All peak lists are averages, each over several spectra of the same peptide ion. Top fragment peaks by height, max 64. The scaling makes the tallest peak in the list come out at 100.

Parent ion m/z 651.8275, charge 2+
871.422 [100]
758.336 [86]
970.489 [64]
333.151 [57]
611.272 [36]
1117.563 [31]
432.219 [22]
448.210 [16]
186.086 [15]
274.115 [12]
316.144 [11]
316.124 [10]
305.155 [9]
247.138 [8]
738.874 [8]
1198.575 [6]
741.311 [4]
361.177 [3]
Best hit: NAFVIFYSGER [0.99]
Theoretical neutral mass: 1301.6404 Da; Residues whose order the peaks leave open: N1-A2, G9-R11
Peak annotations:
mz,ion
186.086,b2
247.138,FV internal
305.155,a3
316.124,b3-NH3
333.151,b3
361.177,y3
432.219,b4
448.210,y4
611.272,y5
741.311,y6-NH3
758.336,y6
871.422,y7
970.489,y8
1117.563,y9

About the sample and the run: Species: Zea mays. Precursors were fragmented using CID.